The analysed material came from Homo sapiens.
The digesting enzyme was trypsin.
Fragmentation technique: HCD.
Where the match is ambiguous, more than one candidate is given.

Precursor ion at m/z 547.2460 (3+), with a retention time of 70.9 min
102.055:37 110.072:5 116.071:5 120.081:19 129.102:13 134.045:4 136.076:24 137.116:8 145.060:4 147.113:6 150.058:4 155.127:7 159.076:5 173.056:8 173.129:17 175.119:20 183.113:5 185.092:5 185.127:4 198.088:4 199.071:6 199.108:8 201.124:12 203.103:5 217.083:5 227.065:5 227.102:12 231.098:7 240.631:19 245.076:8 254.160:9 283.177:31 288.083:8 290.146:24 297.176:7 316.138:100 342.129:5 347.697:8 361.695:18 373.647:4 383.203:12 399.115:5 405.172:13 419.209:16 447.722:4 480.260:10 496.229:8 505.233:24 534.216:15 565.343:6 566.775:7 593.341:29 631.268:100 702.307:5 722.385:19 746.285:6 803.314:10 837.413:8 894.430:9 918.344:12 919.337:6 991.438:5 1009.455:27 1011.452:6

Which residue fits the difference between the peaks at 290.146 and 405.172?
Delta = 115.026; match: aspartate (D) (residue mass 115.027).

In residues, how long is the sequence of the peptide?
Length: 14 residues.

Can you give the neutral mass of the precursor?
1638.716 Da, from (m/z − 1.00728) × 3.

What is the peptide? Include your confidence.
- PREPLEDGDPEDDR | 0.99

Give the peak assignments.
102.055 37 E immonium
110.072 5 unassigned
116.071 5 unassigned
120.081 19 unassigned
129.102 13 unassigned
134.045 4 unassigned
136.076 24 unassigned
137.116 8 unassigned
145.060 4 internal DG-CO
147.113 6 unassigned
150.058 4 unassigned
155.127 7 unassigned
159.076 5 unassigned
173.056 8 internal DG
173.129 17 unassigned
175.119 20 y1
183.113 5 unassigned
185.092 5 unassigned
185.127 4 unassigned
198.088 4 unassigned
199.071 6 unassigned
199.108 8 internal EP-CO
201.124 12 unassigned
203.103 5 unassigned
217.083 5 internal ED-CO
227.065 5 internal ED-H2O
227.102 12 internal EP
231.098 7 unassigned
240.631 19 b4(2+)
245.076 8 internal ED
254.160 9 b2
283.177 31 unassigned
288.083 8 internal DGD
290.146 24 y2
297.176 7 b5(2+)
316.138 100 y5(2+)
342.129 5 internal DPE
347.697 8 unassigned
361.695 18 b6(2+)
373.647 4 y6(2+)
383.203 12 b3
399.115 5 unassigned
405.172 13 y3
419.209 16 b7(2+)
447.722 4 b8(2+)
480.260 10 b4
496.229 8 b9-H2O(2+)
505.233 24 b9(2+)
534.216 15 y4
565.343 6 a5
566.775 7 unassigned
593.341 29 b5
631.268 100 y5
702.307 5 unassigned
722.385 19 b6
746.285 6 unassigned
803.314 10 y7
837.413 8 b7
894.430 9 b8
918.344 12 y8
919.337 6 unassigned
991.438 5 b9-H2O
1009.455 27 b9
1011.452 6 unassigned

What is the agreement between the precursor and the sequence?
The calculated m/z is 547.2447, so the error is +2.4 ppm.

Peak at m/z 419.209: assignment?
The peak at m/z 419.209 comes from b7(2+), that is, the first 7 residues (PREPLED), charge 2+.

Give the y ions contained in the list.
y1, y2, y3, y4, y5, y6, y7 and y8.